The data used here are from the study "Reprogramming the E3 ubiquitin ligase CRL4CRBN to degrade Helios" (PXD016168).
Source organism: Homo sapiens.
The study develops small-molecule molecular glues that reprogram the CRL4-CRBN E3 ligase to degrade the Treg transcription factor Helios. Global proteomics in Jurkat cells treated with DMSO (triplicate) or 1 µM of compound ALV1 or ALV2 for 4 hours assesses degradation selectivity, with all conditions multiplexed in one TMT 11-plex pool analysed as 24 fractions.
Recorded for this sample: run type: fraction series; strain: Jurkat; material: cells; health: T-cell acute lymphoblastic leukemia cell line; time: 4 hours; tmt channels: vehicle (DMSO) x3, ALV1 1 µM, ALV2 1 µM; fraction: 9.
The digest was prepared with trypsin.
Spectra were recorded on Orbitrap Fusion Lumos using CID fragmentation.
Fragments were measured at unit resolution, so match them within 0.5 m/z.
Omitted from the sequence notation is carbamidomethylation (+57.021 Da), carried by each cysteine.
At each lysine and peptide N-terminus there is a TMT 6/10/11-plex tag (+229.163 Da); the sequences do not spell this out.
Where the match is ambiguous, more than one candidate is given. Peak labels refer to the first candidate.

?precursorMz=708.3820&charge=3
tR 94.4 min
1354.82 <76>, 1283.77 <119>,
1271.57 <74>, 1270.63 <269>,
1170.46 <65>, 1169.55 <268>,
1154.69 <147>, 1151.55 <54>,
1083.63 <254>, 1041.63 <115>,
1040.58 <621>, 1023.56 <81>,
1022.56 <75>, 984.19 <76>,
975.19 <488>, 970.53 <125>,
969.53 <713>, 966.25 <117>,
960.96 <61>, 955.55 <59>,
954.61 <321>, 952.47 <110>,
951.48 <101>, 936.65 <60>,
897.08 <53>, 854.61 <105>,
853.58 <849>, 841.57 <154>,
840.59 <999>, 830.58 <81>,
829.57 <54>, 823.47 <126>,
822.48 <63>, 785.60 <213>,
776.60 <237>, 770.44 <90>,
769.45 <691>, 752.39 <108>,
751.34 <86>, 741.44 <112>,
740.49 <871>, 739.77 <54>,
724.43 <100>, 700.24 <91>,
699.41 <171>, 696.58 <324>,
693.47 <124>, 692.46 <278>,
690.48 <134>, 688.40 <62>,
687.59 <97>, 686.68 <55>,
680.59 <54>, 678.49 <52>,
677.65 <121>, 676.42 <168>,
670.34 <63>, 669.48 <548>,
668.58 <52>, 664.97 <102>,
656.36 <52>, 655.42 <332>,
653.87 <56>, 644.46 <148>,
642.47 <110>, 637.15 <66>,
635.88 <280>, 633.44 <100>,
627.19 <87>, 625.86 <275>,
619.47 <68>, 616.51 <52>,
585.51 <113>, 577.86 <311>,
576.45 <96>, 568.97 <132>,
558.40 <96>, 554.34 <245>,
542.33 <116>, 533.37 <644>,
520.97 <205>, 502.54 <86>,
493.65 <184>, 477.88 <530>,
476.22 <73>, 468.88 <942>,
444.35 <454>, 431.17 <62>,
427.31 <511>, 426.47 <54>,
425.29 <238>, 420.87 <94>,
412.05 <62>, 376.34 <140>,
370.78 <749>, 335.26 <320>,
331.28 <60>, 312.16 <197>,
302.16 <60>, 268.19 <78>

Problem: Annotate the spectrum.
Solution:
y2 +HR: 312.16
y3 +I: 425.29
y4 +E: 554.34
y5 +T: 655.42
y6 +N: 769.45
y7^2 +A: 420.87
y8 +E: 969.53
y9 +A: 1040.58
y9^2: 520.97
y10 +E: 1169.55
y10^2: 585.51
y11 +T: 1270.63
y11^2: 635.88
y12^2 +L: 692.46
y16^2: 897.08
b1 +T: 331.28
b2 +L: 444.35
b4 +PQ: 669.48
b5 +A: 740.49
b6 +L: 853.58
b7 +T: 954.61
b7^2: 477.88
b8 +E: 1083.63
b8^2: 542.33
b9 +A: 1154.69
b9^2: 577.86
b10 +E: 1283.77
b10^2: 642.47
b11 +A: 1354.82
b13^2 +NT: 785.60
b16^2 +EIH: 975.19
y6-17: 752.39
y7-18: 822.48
y7-17: 823.47
y8-18: 951.48
y8-17: 952.47
y9-18: 1022.56
y9-17: 1023.56
y10-18: 1151.55
y10-18^2: 576.45
b7-18: 936.65
b8-18^2: 533.37
b9-18^2: 568.97
b10-18^2: 633.44
b13-18^2: 776.60
b16-18^2: 966.25
y15^2 or y7: 840.59
y3 13C: 426.47
y5 13C: 656.36
b4 13C: 670.34
b5 13C: 741.44
y6 13C: 770.44
b6 13C: 854.61
b7 13C: 955.55
y8 13C: 970.53
y9 13C: 1041.63
y10 13C: 1170.46
y11 13C: 1271.57

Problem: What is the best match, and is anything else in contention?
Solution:
1. TLPQALTEAEANTEIHR (0.99)